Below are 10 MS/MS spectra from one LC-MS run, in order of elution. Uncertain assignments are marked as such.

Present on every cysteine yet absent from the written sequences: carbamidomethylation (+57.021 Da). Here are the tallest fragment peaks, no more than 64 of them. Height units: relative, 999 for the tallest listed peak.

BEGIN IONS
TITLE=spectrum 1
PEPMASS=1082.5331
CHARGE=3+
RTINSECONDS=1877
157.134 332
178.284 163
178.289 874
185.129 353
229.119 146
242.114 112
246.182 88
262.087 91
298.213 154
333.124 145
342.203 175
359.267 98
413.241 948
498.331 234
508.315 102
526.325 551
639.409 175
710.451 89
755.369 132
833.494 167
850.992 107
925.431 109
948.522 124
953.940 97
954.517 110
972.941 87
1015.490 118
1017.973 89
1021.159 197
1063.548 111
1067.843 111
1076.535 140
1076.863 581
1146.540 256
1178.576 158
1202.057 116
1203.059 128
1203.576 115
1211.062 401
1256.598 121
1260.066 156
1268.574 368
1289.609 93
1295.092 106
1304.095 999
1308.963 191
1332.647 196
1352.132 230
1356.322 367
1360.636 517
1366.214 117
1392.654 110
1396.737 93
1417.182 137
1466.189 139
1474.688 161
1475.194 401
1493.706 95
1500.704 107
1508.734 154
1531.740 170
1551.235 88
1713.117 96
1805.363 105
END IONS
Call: ALLDILADEKE[Methyl]NGPEDTTQDDDMKQSIVK 75% or ALLDILADEK[Methyl]ENGPEDTTQDDDMKQSIVK 10%
Neutral mass: 3244.577 Da
Fragment matches, assuming the first: 157.134 [a2] | 185.129 [b2] | 229.119 [LD internal] | 246.182 [y2] | 298.213 [b3] | 342.203 [LLD internal] | 359.267 [y3] | 413.241 [b4] | 498.331 [a5] | 508.315 [b5-18] | 526.325 [b5] | 639.409 [b6] | 710.451 [b7] | 833.494 [y7] | 925.431 [y16^2] | 948.522 [y8] | 953.940 [y17^2] | 954.517 [b9] | 1021.159 [y27^3] | 1063.548 [y9] | 1076.535 [prec-18^3] | 1076.863 [prec-17^3] | 1146.540 [y20^2] | 1178.576 [y10] | 1202.057 [y21-18^2] | 1211.062 [y21^2] | 1260.066 [y22-17^2] | 1268.574 [y22^2] | 1289.609 [y11-17] | 1295.092 [y23-18^2] | 1304.095 [y23^2] | 1352.132 [y24-17^2] | 1360.636 [y24^2] | 1396.737 [b13] | 1417.182 [y25^2] | 1466.189 [y26-17^2] | 1474.688 [y26^2] | 1475.194 [y26^2 M+1] | 1500.704 [b27^2] | 1508.734 [y13]

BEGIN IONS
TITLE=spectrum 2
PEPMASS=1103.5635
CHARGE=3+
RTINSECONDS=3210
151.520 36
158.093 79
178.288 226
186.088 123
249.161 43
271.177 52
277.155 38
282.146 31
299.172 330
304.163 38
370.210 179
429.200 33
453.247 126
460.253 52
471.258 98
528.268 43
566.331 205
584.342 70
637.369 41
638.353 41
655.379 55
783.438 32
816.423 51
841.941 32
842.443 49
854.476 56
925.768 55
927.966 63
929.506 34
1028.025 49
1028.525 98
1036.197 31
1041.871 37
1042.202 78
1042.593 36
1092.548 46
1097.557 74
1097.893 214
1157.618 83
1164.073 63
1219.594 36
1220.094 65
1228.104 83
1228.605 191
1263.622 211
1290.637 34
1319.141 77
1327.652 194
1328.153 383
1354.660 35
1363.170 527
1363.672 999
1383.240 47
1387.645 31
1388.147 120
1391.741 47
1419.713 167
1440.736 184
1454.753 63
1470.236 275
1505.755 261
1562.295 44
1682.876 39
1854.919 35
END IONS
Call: unassigned
Neutral mass: 3307.669 Da

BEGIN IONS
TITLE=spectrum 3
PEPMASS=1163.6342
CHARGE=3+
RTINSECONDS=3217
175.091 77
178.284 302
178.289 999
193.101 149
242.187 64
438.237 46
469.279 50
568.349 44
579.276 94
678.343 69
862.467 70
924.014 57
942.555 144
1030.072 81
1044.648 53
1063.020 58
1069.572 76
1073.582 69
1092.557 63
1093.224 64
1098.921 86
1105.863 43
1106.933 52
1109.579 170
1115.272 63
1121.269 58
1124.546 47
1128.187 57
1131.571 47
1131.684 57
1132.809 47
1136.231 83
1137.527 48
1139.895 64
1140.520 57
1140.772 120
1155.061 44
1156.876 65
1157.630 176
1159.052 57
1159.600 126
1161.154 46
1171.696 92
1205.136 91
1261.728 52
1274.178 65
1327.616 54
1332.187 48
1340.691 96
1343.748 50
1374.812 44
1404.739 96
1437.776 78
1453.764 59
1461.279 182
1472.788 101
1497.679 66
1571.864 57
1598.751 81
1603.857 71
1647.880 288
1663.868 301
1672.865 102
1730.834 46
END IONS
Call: VAIANVLKEEGFIE[Methyl]DFKVEGDTKPELELTLK 10% or VAIANVLKE[Methyl]EGFIEDFKVEGDTKPELELTLK 10% or VAIANVLKEE[Methyl]GFIEDFKVEGDTKPELELTLK 10%
Neutral mass: 3487.881 Da
Fragment matches, assuming the first: 242.187 [y2-18] | 469.279 [b5] | 568.349 [b6] | 924.014 [y16^2] | 942.555 [y8] | 1073.582 [b19^2] | 1106.933 [y29^3] | 1157.630 [prec-18^3] | 1159.600 [b21^2] | 1171.696 [y10] | 1274.178 [b23^2] | 1332.187 [y23-17^2] | 1340.691 [y23^2] | 1343.748 [y12] | 1404.739 [y24^2] | 1461.279 [y25^2] | 1472.788 [y13] | 1571.864 [y14]

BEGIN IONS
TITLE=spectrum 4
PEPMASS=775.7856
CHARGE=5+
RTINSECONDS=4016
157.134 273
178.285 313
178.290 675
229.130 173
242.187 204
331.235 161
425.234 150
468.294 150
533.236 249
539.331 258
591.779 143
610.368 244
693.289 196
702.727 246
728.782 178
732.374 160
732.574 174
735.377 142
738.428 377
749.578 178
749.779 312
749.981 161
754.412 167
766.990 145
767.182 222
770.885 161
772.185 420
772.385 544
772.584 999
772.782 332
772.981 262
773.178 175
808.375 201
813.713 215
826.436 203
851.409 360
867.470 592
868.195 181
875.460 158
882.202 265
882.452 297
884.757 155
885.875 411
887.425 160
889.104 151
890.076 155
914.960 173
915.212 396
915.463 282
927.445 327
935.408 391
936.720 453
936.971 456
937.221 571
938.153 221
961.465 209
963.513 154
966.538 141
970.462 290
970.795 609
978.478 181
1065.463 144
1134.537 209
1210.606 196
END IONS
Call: MSMGHEVVGHWFNEEVKE[Methyl]NLALLDEVEQAAHALK 75% or MSMGHEVVGHWFNEEVK[Methyl]ENLALLDEVEQAAHALK 10%
Neutral mass: 3873.892 Da
Fragment matches, assuming the first: 242.187 [y2-18] | 331.235 [y3] | 425.234 [y8-18^2] | 468.294 [y4] | 533.236 [b10^2] | 539.331 [y5] | 610.368 [y6] | 738.428 [y7] | 749.578 [y33^5] | 749.779 [y33^5 M+1] | 749.981 [y33^5 M+2] | 754.412 [y14^2] | 772.185 [prec-18^5] | 772.385 [prec-17^5] | 772.584 [prec-17^5 M+1] | 772.782 [prec-17^5 M+2] | 772.981 [prec-17^5 M+3] | 813.713 [b21^3] | 826.436 [y22^3] | 851.409 [b22^3] | 867.470 [y8] | 875.460 [y23^3] | 885.875 [b15^2] | 889.104 [b23^3] | 927.445 [b24^3] | 935.408 [b16^2] | 966.538 [y9] | 970.462 [b25^3] | 970.795 [b25^3 M+1] | 1065.463 [b10] | 1210.606 [y11]

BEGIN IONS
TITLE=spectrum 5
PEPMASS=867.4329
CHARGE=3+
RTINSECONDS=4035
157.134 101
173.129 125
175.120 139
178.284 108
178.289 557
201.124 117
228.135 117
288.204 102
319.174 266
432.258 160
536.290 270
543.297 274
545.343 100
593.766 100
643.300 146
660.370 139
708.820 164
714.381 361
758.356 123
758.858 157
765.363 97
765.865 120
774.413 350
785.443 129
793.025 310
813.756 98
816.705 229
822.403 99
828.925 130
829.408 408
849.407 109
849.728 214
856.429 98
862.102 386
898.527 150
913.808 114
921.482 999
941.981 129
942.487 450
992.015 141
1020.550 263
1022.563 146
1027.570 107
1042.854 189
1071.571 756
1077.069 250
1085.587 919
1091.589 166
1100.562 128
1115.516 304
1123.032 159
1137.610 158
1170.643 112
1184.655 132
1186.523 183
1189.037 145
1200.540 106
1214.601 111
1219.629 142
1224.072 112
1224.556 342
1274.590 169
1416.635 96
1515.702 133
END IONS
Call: LHNMEDLFGEVMVPTE[Methyl]EVVEIR 15% or LHNMEDLFGEVMVPTEE[Methyl]VVEIR 15% or LHNMEDLFGEVMVPTEEVVE[Methyl]IR 10%
Neutral mass: 2599.277 Da
Fragment matches, assuming the first: 175.120 [y1] | 288.204 [y2] | 543.297 [y9^2] | 593.766 [b10^2] | 643.300 [b11^2] | 708.820 [b12^2] | 758.356 [b13^2] | 758.858 [b13^2 M+1] | 1085.587 [y9] | 1184.655 [y10] | 1186.523 [b10] | 1416.635 [b12] | 1515.702 [b13]

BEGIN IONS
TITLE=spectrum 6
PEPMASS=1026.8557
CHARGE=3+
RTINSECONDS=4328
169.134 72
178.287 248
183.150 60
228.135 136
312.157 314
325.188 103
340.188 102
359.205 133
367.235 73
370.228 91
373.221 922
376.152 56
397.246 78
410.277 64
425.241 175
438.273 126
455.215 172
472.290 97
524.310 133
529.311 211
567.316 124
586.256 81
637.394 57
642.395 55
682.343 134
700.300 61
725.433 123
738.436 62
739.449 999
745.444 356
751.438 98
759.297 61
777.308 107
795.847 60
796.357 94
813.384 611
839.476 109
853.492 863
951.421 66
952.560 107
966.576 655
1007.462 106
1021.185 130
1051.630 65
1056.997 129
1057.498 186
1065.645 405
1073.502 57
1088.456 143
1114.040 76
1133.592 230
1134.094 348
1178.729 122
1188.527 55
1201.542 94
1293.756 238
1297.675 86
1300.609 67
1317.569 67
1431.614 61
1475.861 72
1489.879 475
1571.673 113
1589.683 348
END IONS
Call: INPIEDMPYDENGTPVDIVLNPLGVPSR[Methyl] 85%
Modifications: methylation on R28
Neutral mass: 3077.545 Da
Residues the ladder does not order: I1-N2, P8-Y9, G13-T14, P15-V16, P26-R28
Fragment matches: 228.135 [b2] | 312.157 [PVD internal] | 325.188 [b3] | 340.188 [PIE internal] | 367.235 [PLGV internal] | 370.228 [y7^2] | 373.221 [y3] | 376.152 [PYD internal] | 410.277 [a4] | 425.241 [PVDI internal] | 438.273 [b4] | 455.215 [PIED internal] | 472.290 [y4] | 524.310 [PVDIV internal] | 529.311 [y5] | 567.316 [b5] | 586.256 [PIEDM internal] | 637.394 [PVDIVL internal] | 642.395 [y6] | 682.343 [b6] | 739.449 [y7] | 745.444 [y14^2] | 796.357 [b7-17] | 813.384 [b7] | 853.492 [y8] | 966.576 [y9] | 1021.185 [prec-17^3] | 1065.645 [y10] | 1073.502 [b9] | 1133.592 [y21^2] | 1134.094 [y21^2 M+1] | 1178.729 [y11] | 1188.527 [b10] | 1293.756 [y12] | 1317.569 [b11] | 1431.614 [b12] | 1489.879 [y14] | 1571.673 [b14-18] | 1589.683 [b14]

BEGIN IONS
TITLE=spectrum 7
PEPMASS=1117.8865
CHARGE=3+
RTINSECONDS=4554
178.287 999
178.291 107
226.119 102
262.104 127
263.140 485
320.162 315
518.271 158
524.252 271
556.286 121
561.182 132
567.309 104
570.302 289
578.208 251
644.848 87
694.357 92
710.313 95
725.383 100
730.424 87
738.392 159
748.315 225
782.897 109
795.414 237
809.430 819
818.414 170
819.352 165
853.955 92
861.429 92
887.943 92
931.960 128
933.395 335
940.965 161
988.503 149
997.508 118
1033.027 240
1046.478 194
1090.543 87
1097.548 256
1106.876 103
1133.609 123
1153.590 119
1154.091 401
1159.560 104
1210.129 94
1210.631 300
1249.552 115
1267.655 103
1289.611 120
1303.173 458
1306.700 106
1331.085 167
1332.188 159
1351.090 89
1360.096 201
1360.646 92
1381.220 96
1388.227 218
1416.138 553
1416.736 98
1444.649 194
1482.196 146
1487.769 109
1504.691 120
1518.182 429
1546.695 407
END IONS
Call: RAAGE[Methyl]APAAPQVTAE[Methyl]DASASLAELLNAGLGGSDNE 15% or RAAGE[Methyl]APAAPQVTAED[Methyl]ASASLAELLNAGLGGSDNE 5% or R[Methyl]AAGEAPAAPQVTAE[Methyl]DASASLAELLNAGLGGSDNE 5%
Neutral mass: 3350.638 Da
Fragment matches, assuming the first: 262.104 [y2] | 561.182 [y6-17] | 567.309 [b12^2] | 570.302 [b6] | 578.208 [y6] | 738.392 [b8] | 748.315 [y8] | 809.430 [b9] | 819.352 [y9] | 861.429 [b18^2] | 887.943 [b19-18^2] | 933.395 [y10] | 1046.478 [y11] | 1133.609 [b12] | 1153.590 [b24^2] | 1159.560 [y12] | 1210.129 [b25^2]

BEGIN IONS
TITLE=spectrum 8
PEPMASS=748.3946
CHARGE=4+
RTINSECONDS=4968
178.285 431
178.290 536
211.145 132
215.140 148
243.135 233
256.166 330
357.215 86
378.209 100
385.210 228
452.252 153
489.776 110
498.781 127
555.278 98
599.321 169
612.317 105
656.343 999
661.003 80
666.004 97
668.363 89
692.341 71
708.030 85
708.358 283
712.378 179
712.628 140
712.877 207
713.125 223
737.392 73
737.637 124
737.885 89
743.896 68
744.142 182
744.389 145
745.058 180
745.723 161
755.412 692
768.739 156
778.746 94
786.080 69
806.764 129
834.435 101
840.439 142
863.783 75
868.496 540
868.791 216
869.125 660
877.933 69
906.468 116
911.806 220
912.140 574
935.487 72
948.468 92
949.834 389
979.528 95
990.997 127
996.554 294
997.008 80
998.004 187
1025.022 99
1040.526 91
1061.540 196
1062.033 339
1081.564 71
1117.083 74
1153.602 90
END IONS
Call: AALESTLAAITESLKEGDAVQLVGFGTFK with an aluminium ion in place of three protons (+23.958 Da); the site is not settled 40%
Neutral mass: 2989.549 Da
Fragment matches: 215.140 [TL internal] | 243.135 [LE internal] | 256.166 [b3] | 357.215 [a4] | 378.209 [y7^2] | 385.210 [b4] | 452.252 [y4] | 489.776 [y9-18^2] | 498.781 [y9^2] | 555.278 [b6-18] | 599.321 [y5] | 656.343 [y6] | 668.363 [b7-18] | 712.877 [y27^4] | 713.125 [y27^4 M+1] | 755.412 [y7] | 806.764 [y23^3] | 840.439 [y24^3] | 868.496 [y8] | 948.468 [b19^2] | 979.528 [y9-17] | 996.554 [y9] | 998.004 [b20^2] | 1062.033 [b21^2]

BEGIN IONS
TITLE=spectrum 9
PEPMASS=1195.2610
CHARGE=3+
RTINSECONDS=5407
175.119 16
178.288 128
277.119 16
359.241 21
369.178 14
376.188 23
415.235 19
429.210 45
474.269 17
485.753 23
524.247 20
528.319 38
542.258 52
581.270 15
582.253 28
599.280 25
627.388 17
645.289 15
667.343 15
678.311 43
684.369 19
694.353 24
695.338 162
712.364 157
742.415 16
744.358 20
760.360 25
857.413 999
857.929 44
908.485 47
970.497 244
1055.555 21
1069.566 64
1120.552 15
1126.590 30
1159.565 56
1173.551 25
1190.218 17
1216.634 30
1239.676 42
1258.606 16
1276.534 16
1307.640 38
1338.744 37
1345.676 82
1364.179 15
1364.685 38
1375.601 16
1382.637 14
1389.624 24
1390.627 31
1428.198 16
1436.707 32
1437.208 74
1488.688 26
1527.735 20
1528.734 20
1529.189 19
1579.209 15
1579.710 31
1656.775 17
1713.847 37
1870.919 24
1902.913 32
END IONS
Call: not identified
Neutral mass: 3582.761 Da

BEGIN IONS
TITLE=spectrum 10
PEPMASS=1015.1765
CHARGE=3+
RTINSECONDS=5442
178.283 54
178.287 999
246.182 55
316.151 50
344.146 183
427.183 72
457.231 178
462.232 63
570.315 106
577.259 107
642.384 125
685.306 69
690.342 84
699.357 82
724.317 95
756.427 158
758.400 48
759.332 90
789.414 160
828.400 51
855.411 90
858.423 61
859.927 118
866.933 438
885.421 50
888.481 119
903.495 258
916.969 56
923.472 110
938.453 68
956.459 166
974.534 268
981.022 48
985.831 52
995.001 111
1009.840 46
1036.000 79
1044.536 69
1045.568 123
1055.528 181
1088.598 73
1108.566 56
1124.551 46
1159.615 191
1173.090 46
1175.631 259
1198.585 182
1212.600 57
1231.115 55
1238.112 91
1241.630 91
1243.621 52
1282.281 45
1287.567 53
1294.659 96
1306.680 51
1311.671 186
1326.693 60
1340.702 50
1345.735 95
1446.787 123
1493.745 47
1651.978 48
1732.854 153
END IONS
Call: DDLLLEEGAVE[Methyl]LPE[Methyl]GEFNAAFNPEAVVK 45% or DDLLLEEGAVE[Methyl]LPEGE[Methyl]FNAAFNPEAVVK 45%
Neutral mass: 3042.508 Da
Fragment matches, assuming the first: 246.182 [y2] | 316.151 [a3] | 344.146 [b3] | 427.183 [PE[Methyl]GE internal] | 457.231 [b4] | 570.315 [b5] | 642.384 [y6] | 699.357 [b6] | 756.427 [y7] | 828.400 [b7] | 858.423 [y16-17^2] | 866.933 [y16^2] | 885.421 [b8] | 903.495 [y8] | 923.472 [y17^2] | 938.453 [b9-18] | 956.459 [b9] | 974.534 [y9] | 995.001 [y18^2] | 1044.536 [y19^2] | 1045.568 [y10] | 1055.528 [b10] | 1108.566 [y21^2] | 1159.615 [y11] | 1173.090 [y22^2] | 1198.585 [b11] | 1306.680 [y12] | 1311.671 [b12] | 1732.854 [y16]

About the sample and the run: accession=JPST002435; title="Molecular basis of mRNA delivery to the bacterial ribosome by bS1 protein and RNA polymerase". Sample organism: Escherichia coli. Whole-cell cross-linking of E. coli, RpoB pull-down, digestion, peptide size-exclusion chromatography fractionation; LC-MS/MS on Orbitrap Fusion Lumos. Proteolysis: trypsin. The spectra come from Orbitrap Fusion Lumos, and fragmentation was by HCD.